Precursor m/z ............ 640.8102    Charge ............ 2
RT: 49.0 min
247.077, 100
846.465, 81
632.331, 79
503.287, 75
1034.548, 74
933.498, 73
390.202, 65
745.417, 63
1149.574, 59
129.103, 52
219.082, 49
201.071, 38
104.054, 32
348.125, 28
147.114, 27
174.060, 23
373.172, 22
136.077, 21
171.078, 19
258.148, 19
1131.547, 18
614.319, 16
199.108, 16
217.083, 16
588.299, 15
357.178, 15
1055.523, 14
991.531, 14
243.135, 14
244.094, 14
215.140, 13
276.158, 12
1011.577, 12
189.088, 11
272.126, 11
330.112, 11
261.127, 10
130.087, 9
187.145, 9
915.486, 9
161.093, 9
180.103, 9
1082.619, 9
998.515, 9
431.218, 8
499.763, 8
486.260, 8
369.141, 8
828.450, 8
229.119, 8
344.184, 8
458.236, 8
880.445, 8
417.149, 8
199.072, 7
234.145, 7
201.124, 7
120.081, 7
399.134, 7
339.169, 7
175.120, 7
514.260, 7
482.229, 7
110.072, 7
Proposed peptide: MDTSTLELNEK
Est. probability: 0.99
Alternatives: none close
Modified residues: none; Chemical formula: C52H89N13O22S; Theoretical neutral mass: 1279.5966 Da; Mass error: +7.2 ppm; Explained intensity: 78%; Backbone bonds with an ion: 10 of 10; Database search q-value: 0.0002; Order not shown by the fragments: none
Fragment annotation: 147.11: y1, 276.16: y2, 390.20: y3, 503.29: y4, 632.33: y5, 745.42: y6, 846.47: y7, 933.50: y8, 1034.55: y9, 1149.57: y10, 247.08: b2, 348.13: b3, 129.10: y1-18, 130.09: y1-17, 258.15: y2-18, 373.17: y3-17, 486.26: y4-17, 614.32: y5-18, 828.45: y7-18, 915.49: y8-18, 330.11: b3-18, 417.15: b4-18, 219.08: a2, 161.09: internal TS-28, 171.08: internal TS-18, 187.15: internal TL-28, 189.09: internal TS, 199.07: internal DT-18, 215.14: internal TL, 217.08: internal DT, 243.14: internal LE, 244.09: internal NE, 339.17: internal ELN-18, 344.18: internal TLE, 357.18: internal ELN, 431.22: internal STLE, 104.05: imm. M

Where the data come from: The protein sample was treated with trypsin for digestion. Instrument and fragmentation method: Orbitrap Fusion Lumos, HCD.